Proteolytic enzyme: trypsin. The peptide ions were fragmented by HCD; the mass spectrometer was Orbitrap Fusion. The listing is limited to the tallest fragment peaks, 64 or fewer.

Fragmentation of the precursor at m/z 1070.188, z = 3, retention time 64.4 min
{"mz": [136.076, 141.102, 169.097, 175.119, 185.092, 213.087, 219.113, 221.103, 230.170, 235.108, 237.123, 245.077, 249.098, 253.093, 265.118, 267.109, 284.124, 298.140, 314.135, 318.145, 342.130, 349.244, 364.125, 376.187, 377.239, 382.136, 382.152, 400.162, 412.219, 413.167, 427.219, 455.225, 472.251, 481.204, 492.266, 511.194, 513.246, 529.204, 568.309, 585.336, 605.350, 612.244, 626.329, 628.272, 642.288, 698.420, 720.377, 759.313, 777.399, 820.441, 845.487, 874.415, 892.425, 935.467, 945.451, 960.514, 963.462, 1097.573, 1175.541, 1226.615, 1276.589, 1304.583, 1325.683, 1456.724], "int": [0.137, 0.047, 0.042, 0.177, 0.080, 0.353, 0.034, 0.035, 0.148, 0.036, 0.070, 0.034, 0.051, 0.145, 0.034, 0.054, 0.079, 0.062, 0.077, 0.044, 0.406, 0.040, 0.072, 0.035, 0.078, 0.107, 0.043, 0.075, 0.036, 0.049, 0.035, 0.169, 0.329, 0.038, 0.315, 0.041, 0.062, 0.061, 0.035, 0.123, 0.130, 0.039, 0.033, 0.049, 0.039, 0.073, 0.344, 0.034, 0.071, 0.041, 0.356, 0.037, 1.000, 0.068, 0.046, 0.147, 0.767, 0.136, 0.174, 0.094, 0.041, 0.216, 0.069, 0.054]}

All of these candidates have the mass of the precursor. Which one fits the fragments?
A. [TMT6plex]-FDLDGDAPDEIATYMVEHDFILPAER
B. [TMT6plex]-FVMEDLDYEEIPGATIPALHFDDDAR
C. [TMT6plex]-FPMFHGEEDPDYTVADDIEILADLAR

Candidate A, [TMT6plex]-FDLDGDAPDEIATYMVEHDFILPAER.

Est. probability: 99%
Annotation: y1+ at 175.12 | y4+ at 472.25 | y5+ at 585.34 | y6+ at 698.42 | y7+ at 845.49 | y8+ at 960.51 | y9+ at 1097.57 | y10+ at 1226.62 | y11+ at 1325.68 | y12+ at 1456.72 | b1+ at 377.24 | b2+ at 492.27 | b3+ at 605.35 | b4+ at 720.38 | b5+ at 777.40 | b6+ at 892.43 | b7+ at 963.46 | b9+ at 1175.54 | b10+ at 1304.58 | y4-NH3+ at 455.23 | y5-NH3+ at 568.31 | b6-H2O+ at 874.42 | b7-H2O+ at 945.45 | a1+ at 349.24 | a7+ at 935.47 | a10+ at 1276.59 | int(AP-CO) at 141.10 | int(AP) at 169.10 | int(PD-CO) at 185.09 | int(PD) at 213.09 | int(TY-CO) at 237.12 | int(DE) at 245.08 | int(EH-H2O) at 249.10 | int(HD) at 253.09 | int(TY) at 265.12 | int(EH) at 267.11 | int(DAP) at 284.12 | int(PAE) at 298.14 | int(PDE) at 342.13 | int(EHD-H2O) at 364.13 | int(DFI) at 376.19 | int(EHD) at 382.14 | int(HDF) at 400.16 | int(APDE) at 413.17 | int(VEHD) at 481.20 | int(HDFI) at 513.25 | int(EHDF) at 529.20 | imm. Y at 136.08 | intact tag at 230.17